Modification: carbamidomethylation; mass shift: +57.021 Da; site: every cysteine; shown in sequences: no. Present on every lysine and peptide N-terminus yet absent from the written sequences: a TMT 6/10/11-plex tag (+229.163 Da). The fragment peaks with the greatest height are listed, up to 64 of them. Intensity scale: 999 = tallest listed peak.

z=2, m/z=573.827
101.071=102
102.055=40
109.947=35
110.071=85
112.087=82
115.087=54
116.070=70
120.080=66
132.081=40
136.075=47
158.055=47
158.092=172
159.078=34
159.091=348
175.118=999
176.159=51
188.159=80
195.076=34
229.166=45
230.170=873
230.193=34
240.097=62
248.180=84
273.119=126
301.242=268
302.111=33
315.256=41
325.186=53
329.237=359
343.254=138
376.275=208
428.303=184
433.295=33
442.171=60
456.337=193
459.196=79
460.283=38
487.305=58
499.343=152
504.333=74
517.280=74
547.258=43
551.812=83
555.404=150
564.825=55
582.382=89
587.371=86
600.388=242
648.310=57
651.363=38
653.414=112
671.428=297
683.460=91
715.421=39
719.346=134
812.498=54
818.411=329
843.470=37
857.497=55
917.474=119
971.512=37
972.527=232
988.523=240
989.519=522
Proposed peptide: VVATAWDR
How sure: 99%
Lower-ranked matches: none
Calculated mass: 1145.6396 Da
Matched intensity: 60%
Backbone bonds with an ion: 7 of 7
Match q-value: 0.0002
Organism: Gallus gallus
Measured neutral mass: 1145.639 Da
Order not fixed by the main ion series: none
Ion assignments:
101.071=102 [none]
102.055=40 [none]
109.947=35 [none]
110.071=85 [none]
112.087=82 [imm(R-NH3)]
115.087=54 [none]
116.070=70 [none]
120.080=66 [none]
132.081=40 [none]
136.075=47 [none]
158.055=47 [none]
158.092=172 [y1-NH3]
159.078=34 [none]
159.091=348 [imm(W)]
175.118=999 [y1]
176.159=51 [none]
188.159=80 [none]
195.076=34 [none]
229.166=45 [none]
230.170=873 [whole tag]
230.193=34 [none]
240.097=62 [none]
248.180=84 [none]
273.119=126 [y2-NH3]
301.242=268 [a1]
302.111=33 [int WD]
315.256=41 [none]
325.186=53 [none]
329.237=359 [b1]
343.254=138 [none]
376.275=208 [none]
428.303=184 [b2]
433.295=33 [none]
442.171=60 [none]
456.337=193 [none]
459.196=79 [y3-NH3]
460.283=38 [none]
487.305=58 [none]
499.343=152 [b3]
504.333=74 [none]
517.280=74 [none]
547.258=43 [y4]
551.812=83 [none]
555.404=150 [none]
564.825=55 [precursor-H2O++]
582.382=89 [b4-H2O]
587.371=86 [none]
600.388=242 [b4]
648.310=57 [y5]
651.363=38 [none]
653.414=112 [b5-H2O]
671.428=297 [b5]
683.460=91 [none]
715.421=39 [none]
719.346=134 [y6]
812.498=54 [none]
818.411=329 [y7]
843.470=37 [none]
857.497=55 [b6]
917.474=119 [none]
971.512=37 [none]
972.527=232 [b7]
988.523=240 [none]
989.519=522 [none]

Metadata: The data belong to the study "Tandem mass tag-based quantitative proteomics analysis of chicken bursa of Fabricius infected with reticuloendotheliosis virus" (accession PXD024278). Origin (species): Gallus gallus. Digestion of the proteins employed trypsin. Note that the data were acquired on Q Exactive Plus with HCD fragmentation.